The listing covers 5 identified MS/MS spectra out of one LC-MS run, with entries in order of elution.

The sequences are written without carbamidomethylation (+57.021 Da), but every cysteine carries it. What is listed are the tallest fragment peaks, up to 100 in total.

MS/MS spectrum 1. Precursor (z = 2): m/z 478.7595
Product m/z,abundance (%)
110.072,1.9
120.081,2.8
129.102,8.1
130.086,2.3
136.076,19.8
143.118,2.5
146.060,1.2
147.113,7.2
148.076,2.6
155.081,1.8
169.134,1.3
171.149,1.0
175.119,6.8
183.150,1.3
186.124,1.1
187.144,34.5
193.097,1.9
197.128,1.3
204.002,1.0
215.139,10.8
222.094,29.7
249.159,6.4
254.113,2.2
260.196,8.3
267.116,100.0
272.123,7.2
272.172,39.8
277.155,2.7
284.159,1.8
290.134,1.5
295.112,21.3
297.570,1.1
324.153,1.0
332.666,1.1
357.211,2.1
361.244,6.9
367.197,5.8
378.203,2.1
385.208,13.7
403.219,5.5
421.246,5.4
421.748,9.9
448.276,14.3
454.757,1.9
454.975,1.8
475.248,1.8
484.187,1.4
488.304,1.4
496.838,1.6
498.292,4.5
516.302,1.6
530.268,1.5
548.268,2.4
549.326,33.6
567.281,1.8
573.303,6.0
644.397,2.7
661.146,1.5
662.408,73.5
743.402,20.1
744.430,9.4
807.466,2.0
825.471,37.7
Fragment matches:
y1: 147.113
y2: 260.196
y3: 361.244
y4: 448.276
y5: 549.326
y6: 662.408
y7: 825.471
b2: 295.112
y1-18: 129.102
y1-17: 130.086
y6-18: 644.397
y7-18: 807.466
a2: 267.116
int(IT-28): 187.144
int(IT-18): 197.128
int(IT): 215.139
int(YI-28): 249.159
int(TST-18): 272.123
int(YI): 277.155
int(TST): 290.134
int(YIT): 378.203
int(ITST): 403.219
immonium Y: 136.076
Best match: MYITSTIK, probability 99%
Monoisotopic mass: 955.5049 Da
Error: -0.4 ppm
Matched intensity: 67%
Backbone bonds with an ion: 7 of 7
Protein: Phospholipid phosphatase-related protein type 1 (PLPPR1, Q8TBJ4)

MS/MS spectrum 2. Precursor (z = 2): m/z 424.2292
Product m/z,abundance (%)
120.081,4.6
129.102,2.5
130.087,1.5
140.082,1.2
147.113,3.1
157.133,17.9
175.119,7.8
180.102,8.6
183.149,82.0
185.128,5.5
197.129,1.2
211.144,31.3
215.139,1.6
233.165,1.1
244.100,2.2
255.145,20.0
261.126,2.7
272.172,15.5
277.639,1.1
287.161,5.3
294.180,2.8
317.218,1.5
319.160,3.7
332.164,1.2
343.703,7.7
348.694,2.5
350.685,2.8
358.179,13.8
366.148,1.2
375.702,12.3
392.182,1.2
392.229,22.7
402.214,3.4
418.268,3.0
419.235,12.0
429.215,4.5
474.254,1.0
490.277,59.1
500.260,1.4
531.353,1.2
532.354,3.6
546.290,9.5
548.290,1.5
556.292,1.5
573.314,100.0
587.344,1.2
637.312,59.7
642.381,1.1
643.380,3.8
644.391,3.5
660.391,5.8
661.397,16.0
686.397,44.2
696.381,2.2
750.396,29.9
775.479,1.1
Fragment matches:
y1: 175.119
y2: 272.172
y3: 419.235
y4: 490.277
y5: 637.312
y5^2+: 319.160
y6: 750.396
y6^2+: 375.702
b2: 211.144
b3: 358.179
b4: 429.215
y2-17: 255.145
y3-17: 402.214
y5-64: 573.314
y5-64^2+: 287.161
y6-64: 686.397
y6-64^2+: 343.703
b3-64: 294.180
a2: 183.149
parent-64^2+: 392.229
int(LM[+15.9949]): 261.126
int(LM[+15.9949]A): 332.164
int(M[+15.9949]AF): 366.148
immonium F: 120.081
Best match: PLM[+15.9949]AFPR, probability 99%
Monoisotopic mass: 846.4422 Da
Error: +1.9 ppm
Matched intensity: 83%
Backbone bonds with an ion: 6 of 6
Protein: Phospholipid phosphatase-related protein type 1 (PLPPR1, Q8TBJ4)

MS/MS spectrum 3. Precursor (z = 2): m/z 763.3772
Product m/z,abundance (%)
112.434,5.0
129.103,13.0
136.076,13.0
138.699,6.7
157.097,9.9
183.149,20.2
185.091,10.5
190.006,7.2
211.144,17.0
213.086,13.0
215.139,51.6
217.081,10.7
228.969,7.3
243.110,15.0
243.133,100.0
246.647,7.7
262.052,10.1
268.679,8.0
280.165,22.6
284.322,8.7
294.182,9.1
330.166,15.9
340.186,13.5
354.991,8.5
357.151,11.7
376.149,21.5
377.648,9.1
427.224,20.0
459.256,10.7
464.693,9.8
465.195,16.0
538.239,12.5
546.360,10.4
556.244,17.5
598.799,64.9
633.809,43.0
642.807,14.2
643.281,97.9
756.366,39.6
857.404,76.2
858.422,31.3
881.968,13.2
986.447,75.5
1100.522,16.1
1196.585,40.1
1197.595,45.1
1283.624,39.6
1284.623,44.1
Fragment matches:
y2: 243.110
y3: 357.151
y5: 556.244
y6: 643.281
y7: 756.366
y8: 857.404
y9: 986.447
y11: 1196.585
y11^2+: 598.799
b2: 243.133
b3: 330.166
b4: 427.224
b12: 1283.624
y5-18: 538.239
y12-17^2+: 633.809
a2: 215.139
int(SP-28): 157.097
int(PL-28): 183.149
int(SP): 185.091
int(PL): 211.144
int(ES): 217.081
int(PLE): 340.186
y11 isotope: 1197.595
b12 isotope: 1284.623
Best match: IESPLETLSAQNHS, probability 99%
Monoisotopic mass: 1524.7420 Da
Error: -1.4 ppm
Matched intensity: 75%
Backbone bonds with an ion: 10 of 13
Protein: Phospholipid phosphatase-related protein type 1 (PLPPR1, Q8TBJ4)

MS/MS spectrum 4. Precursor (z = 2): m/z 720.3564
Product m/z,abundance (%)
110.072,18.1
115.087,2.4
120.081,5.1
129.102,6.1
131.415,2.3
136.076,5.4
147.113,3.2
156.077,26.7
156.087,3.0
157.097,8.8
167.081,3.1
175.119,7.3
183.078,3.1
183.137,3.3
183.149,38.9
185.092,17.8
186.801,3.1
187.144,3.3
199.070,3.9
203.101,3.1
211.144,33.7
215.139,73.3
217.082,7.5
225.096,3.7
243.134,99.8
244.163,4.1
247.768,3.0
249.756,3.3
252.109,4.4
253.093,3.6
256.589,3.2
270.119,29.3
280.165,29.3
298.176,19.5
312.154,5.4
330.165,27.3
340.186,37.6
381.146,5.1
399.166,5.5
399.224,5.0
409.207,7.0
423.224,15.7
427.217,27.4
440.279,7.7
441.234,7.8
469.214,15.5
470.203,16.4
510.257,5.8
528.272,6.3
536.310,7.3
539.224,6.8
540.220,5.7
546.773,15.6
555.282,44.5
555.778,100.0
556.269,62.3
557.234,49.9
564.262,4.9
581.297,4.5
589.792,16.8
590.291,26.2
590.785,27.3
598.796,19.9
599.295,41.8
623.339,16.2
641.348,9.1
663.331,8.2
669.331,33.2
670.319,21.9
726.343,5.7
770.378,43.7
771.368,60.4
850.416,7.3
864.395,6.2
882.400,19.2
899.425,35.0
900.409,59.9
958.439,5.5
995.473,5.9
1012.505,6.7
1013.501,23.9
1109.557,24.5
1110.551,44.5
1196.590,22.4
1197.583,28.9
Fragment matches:
y1: 156.077
y2: 270.119
y3: 399.166
y4: 470.203
y5: 557.234
y6: 670.319
y7: 771.368
y8: 900.409
y9: 1013.501
y10: 1110.551
y10^2+: 555.778
y11: 1197.583
y11^2+: 599.295
b2: 243.134
b3: 330.165
b4: 427.217
y2-18: 252.109
y2-17: 253.093
y5-18: 539.224
y8-18: 882.400
y9-18: 995.473
y10-18^2+: 546.773
y11-18^2+: 590.291
y11-17^2+: 590.785
b3-18: 312.154
b4-18: 409.207
a2: 215.139
a4: 399.224
int(SP-28): 157.097
int(SP-18): 167.081
int(PL-28): 183.149
int(SP): 185.092
int(ES-18): 199.070
int(PL): 211.144
int(ES): 217.082
int(SPL-18): 280.165
int(SPL): 298.176
int(PLE): 340.186
int(PLET): 441.234
immonium H: 110.072
Best match: IESPLETLSAQ[+0.9840]NH, probability 98%
Monoisotopic mass: 1438.6940 Da
Error: +3.0 ppm
Matched intensity: 68%
Backbone bonds with an ion: 11 of 12
Protein: Phospholipid phosphatase-related protein type 1 (PLPPR1, Q8TBJ4)

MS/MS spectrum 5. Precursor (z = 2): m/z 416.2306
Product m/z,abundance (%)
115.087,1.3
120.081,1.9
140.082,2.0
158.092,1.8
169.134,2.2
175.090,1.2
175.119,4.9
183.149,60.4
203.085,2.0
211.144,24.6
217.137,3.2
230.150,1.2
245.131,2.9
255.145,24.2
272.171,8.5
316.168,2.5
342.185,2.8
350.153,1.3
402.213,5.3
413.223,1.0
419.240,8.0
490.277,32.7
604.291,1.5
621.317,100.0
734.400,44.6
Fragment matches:
y1: 175.119
y2: 272.171
y3: 419.240
y4: 490.277
y5: 621.317
y6: 734.400
b2: 211.144
b3: 342.185
b4: 413.223
y1-17: 158.092
y2-17: 255.145
y3-17: 402.213
y5-17: 604.291
a2: 183.149
int(MA-28): 175.090
int(MA): 203.085
int(LM-28): 217.137
int(LM): 245.131
int(LMA): 316.168
int(MAF): 350.153
immonium F: 120.081
Best match: PLMAFPR, probability 99%
Monoisotopic mass: 830.4473 Da
Error: -0.8 ppm
Matched intensity: 98%
Backbone bonds with an ion: 6 of 6
Protein: Phospholipid phosphatase-related protein type 1 (PLPPR1, Q8TBJ4)

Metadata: Organism: Homo sapiens. The fragmentation method was HCD.